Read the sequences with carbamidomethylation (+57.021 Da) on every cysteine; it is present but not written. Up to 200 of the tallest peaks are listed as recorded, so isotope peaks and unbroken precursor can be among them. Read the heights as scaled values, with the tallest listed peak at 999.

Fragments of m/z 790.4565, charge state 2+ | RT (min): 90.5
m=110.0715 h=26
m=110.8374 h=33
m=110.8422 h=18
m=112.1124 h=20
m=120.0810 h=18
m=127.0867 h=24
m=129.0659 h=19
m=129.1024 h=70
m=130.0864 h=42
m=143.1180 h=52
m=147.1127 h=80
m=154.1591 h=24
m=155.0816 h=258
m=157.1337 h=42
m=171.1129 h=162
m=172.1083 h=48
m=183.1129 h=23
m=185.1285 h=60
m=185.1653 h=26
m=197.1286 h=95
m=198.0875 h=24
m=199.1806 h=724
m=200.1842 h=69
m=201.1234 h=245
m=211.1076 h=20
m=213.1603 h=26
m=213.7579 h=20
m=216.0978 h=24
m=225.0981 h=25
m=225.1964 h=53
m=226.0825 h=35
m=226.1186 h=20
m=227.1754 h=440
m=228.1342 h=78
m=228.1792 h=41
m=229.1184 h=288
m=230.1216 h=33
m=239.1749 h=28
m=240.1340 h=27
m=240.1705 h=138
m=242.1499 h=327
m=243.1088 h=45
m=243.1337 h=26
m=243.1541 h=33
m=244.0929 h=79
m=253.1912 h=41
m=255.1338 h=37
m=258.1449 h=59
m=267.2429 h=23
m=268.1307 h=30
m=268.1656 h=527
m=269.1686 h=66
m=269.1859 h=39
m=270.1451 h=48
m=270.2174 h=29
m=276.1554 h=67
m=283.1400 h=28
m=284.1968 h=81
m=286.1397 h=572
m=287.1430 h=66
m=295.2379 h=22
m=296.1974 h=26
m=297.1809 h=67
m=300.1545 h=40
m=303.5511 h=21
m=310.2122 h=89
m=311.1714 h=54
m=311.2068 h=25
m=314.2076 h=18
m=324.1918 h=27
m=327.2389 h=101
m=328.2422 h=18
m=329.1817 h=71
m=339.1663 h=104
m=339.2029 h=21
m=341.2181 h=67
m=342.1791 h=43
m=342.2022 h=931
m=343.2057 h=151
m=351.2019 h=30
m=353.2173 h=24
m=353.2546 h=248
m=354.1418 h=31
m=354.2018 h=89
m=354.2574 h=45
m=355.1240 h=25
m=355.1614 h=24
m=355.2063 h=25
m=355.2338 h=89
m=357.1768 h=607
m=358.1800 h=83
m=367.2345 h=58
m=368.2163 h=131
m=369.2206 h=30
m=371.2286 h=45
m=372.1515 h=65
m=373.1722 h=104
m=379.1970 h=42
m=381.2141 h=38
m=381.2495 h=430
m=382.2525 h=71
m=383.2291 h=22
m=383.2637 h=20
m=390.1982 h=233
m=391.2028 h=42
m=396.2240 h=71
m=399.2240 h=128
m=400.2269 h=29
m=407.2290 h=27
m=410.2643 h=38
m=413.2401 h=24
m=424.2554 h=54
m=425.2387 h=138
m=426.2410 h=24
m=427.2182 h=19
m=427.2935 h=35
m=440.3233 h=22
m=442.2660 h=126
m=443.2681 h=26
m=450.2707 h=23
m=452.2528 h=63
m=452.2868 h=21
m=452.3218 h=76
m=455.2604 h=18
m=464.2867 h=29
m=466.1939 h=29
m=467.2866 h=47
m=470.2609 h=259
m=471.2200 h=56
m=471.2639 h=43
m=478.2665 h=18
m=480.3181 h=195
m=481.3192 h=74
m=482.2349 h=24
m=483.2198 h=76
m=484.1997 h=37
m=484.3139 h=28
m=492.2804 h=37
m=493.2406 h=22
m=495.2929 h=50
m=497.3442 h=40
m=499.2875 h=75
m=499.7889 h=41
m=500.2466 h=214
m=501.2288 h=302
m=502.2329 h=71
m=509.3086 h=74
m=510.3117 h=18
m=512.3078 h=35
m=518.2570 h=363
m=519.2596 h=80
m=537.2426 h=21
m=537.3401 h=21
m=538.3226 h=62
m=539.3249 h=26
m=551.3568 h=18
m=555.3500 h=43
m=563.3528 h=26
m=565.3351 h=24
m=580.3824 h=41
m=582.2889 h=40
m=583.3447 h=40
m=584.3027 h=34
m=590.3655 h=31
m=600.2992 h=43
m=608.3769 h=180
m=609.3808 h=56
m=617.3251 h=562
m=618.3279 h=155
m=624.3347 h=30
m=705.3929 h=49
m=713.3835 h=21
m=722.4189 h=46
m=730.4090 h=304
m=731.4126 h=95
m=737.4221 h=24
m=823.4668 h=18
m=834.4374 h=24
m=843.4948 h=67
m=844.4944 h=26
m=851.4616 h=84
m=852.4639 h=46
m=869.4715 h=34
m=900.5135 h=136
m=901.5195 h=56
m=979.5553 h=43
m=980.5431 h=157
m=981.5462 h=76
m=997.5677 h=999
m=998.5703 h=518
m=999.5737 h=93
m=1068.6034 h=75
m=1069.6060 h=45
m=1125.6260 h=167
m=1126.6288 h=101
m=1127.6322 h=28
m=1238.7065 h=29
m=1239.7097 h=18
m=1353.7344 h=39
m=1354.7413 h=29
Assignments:
y1 +K: 147.1127
y2 +E: 276.1554
y3 +N: 390.1982
y4 +Q: 518.2570
y5 +V: 617.3251
y6 +I: 730.4090
y7 +I: 843.4948
y8 +G: 900.5135
y9 +P: 997.5677
y9^2+: 499.2875
y10 +A: 1068.6034
y11 +G: 1125.6260
y12 +L: 1238.7065
y13 +D: 1353.7344
b2 +LL: 227.1754
b3 +D: 342.2022
b5 +LG: 512.3078
b6 +A: 583.3447
b8 +PG: 737.4221
y1-H2O: 129.1024
y1-NH3: 130.0864
y2-H2O: 258.1449
y3-NH3: 373.1722
y4-H2O: 500.2466
y4-NH3: 501.2288
y5-NH3: 600.2992
y6-NH3: 713.3835
y9-H2O: 979.5553
y9-NH3: 980.5431
b3-H2O: 324.1918
b6-H2O: 565.3351
a2: 199.1806
a3: 314.2076
a5: 484.3139
a6: 555.3500
PG-CO internal: 127.0867
GA internal: 129.0659
LG-CO internal: 143.1180
PG internal: 155.0816
LG internal: 171.1129
IV-CO internal: 185.1653
LD-CO internal: 201.1234
IV internal: 213.1603
NE-CO internal: 216.0978
NE-H2O internal: 226.0825
GAP internal: 226.1186
VQ internal: 228.1342
LD internal: 229.1184
LGA internal: 242.1499
QN internal: 243.1088
NE internal: 244.0929
PGI internal: 268.1656
GAPG internal: 283.1400
GII internal: 284.1968
DLG internal: 286.1397
LGAP internal: 339.2029
IVQ internal: 341.2181
VQN internal: 342.1791
QNE-H2O internal: 354.1418
DLGA internal: 357.1768
QNE internal: 372.1515
PGII internal: 381.2495
GIIV internal: 383.2637
LDLG internal: 399.2240
IVQN internal: 455.2604
VQNE internal: 471.2200
PGIIV internal: 480.3181
PGIIVQ internal: 608.3769
a2 isotope: 200.1842
b2 isotope: 228.1792
LD internal isotope: 230.1216
LGA internal isotope: 243.1541
PGI internal isotope: 269.1686
DLG internal isotope: 287.1430
b3 isotope: 343.2057
DLGA internal isotope: 358.1800
PGII internal isotope: 382.2525
y3 isotope: 391.2028
LDLG internal isotope: 400.2269
PGIIV internal isotope: 481.3192
y9^2+ isotope: 499.7889
y4-NH3 isotope: 502.2329
y4 isotope: 519.2596
PGIIVQ internal isotope: 609.3808
y5 isotope: 618.3279
y6 isotope: 731.4126
y7 isotope: 844.4944
y8 isotope: 901.5195
y9-NH3 isotope: 981.5462
y9 isotope: 998.5703
y9 2nd isotope: 999.5737
y10 isotope: 1069.6060
y11 isotope: 1126.6288
y11 2nd isotope: 1127.6322
y12 isotope: 1239.7097
y13 isotope: 1354.7413
Candidate: LLDLGAPGIIVQNEK (prob. 99%)
Chemical formula: C71H122N18O22; Error: +0.2 ppm; Neutral mass: 1578.898 Da; Residues the ladder does not order: none

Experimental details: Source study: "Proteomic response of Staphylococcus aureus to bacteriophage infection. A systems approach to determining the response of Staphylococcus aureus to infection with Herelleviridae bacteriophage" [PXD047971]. Sampled organism(s): Staphylococcus aureus. Recorded for this sample: strain: SA191REV (sequence type 239); material: cells; medium: LB. Protease for the digest: trypsin. Recorded on Q Exactive HF.